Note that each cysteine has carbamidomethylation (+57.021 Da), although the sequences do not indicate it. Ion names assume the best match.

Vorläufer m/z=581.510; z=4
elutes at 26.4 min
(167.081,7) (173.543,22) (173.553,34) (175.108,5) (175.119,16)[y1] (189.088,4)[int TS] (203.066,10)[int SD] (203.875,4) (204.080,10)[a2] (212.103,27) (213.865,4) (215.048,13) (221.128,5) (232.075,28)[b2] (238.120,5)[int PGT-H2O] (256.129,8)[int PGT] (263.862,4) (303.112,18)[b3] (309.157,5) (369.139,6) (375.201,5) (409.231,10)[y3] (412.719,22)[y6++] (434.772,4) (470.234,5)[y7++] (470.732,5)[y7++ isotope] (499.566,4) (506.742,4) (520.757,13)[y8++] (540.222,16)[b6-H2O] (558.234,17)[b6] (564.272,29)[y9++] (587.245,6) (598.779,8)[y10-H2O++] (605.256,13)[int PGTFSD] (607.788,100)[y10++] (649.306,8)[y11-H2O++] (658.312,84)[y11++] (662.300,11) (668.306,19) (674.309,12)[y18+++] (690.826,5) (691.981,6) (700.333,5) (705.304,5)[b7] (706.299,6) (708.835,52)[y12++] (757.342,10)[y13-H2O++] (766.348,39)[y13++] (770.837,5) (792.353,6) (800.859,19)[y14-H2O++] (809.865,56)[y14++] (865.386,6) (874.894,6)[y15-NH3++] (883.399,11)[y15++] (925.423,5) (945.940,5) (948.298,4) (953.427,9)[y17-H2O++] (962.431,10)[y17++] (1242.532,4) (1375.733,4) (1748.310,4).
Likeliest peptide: ACAPGTFSDTTSSTDVCRPHR
Estimated confidence: very strong
Mods: only the fixed ones
Formula: C93H147N31O35S2
Intensity explained: 72%
Bond coverage: 15 of 20
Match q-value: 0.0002
Protein match: Tumor necrosis factor receptor superfamily member 1B (Tnfrsf1b, P25119)
Position in protein: 165-185
Taxon: Mus musculus
Residues whose order the peaks leave open: A1-C2, G5-T6, V16-R18, P19-H20

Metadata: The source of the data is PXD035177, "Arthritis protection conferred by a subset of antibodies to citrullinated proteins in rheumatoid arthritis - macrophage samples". The analysed material came from Mus musculus. Sample details: material: macrophage protein extract; treatment: LPS stimulation overnight; dose: 500 ng/ml LPS; extract: immunoprecipitation with biotinylated monoclonal antibody. Proteins were proteolysed with trypsin. The mass spectrometer used was Orbitrap Fusion Lumos, with HCD as the fragmentation method.